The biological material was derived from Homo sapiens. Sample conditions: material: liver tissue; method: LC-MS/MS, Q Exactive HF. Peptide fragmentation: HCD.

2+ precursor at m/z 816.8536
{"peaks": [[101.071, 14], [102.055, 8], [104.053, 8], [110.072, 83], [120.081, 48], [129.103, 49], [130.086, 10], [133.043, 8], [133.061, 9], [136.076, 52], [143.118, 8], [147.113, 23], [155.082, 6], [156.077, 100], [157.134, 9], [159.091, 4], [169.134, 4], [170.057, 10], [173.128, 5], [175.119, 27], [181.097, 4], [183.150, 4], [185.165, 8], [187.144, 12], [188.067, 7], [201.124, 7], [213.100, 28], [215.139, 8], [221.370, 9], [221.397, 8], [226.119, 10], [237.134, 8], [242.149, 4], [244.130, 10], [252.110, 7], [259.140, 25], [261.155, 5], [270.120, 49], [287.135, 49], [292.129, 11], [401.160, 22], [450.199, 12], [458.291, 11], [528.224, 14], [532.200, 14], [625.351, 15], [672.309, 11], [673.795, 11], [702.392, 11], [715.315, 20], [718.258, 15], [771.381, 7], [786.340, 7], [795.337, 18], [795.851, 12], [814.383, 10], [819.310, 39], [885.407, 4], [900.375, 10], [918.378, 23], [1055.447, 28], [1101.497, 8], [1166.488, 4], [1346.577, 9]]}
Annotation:
156.077: y1 +H
213.100: y2 +G
270.120: y3 +G
401.160: y4 +M
532.200: y5 +M
718.258: y7 +GE
819.310: y8 +T
918.378: y9 +V
1055.447: y10 +H
528.224: y10^2+
1346.577: y12 +YQ
188.067: b2 +(carb)-SG
287.135: b3 +V
450.199: b4 +Y
715.315: b6 +QH
814.383: b7 +V
1101.497: b10 +TGE
252.110: y3-18
900.375: y9-18
170.057: b2-18
259.140: a3
173.128: internal VT-28
201.124: internal VT
237.134: internal HV
292.129: internal YQ
101.071: imm. Q
102.055: imm. E
104.053: imm. M
110.072: imm. H
136.076: imm. Y
Proposed peptide: (carb)-SGVYQHVTGEMMGGH
Probability correct: 90%
Modifications: carbamylation on the N-terminus; Formula: C67H101N21O23S2; Theoretical neutral mass: 1631.6821 Da; Intensity explained: 63%; Protein: Cathepsin B (CTSB, P07858); Residues: 264-278; Species: Homo sapiens; Order taken from the database: S1-G2, G9-E10